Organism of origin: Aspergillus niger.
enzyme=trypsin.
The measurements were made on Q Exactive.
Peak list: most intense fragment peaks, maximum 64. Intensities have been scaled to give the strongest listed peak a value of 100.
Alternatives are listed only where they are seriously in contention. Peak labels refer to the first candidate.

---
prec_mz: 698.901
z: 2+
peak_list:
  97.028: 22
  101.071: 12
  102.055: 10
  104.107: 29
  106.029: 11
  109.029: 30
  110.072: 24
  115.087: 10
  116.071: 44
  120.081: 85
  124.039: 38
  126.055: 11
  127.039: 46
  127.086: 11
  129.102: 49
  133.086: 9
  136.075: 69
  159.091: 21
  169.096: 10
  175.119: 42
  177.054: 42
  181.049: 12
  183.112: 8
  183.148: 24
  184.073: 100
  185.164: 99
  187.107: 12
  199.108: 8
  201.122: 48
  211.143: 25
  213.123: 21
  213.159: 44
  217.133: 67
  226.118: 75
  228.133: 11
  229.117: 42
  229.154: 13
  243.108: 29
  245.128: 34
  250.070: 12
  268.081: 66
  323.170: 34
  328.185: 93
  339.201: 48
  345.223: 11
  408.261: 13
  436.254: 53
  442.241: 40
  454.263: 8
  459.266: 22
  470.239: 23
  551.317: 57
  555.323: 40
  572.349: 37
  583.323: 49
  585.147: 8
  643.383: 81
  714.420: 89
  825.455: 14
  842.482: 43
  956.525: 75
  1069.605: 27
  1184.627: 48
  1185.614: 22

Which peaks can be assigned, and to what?
185.164 -> a2 | 328.185 -> b3 | 714.420 -> y7 | 643.383 -> y6 | 956.525 -> y9 | 1184.627 -> y11 | 213.159 -> b2 | 842.482 -> y8 | 175.119 -> y1 | 442.241 -> y4-17 | 572.349 -> y5 | 1069.605 -> y10 | 459.266 -> y4 | 101.071 -> immonium Q | 345.223 -> y3

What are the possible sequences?
VLDLNQAAINGIR
Confidence in the match: almost certain, 99%

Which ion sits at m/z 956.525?
m/z 956.525 represents y9, namely the last 9 residues (NQAAINGIR), charge 1+.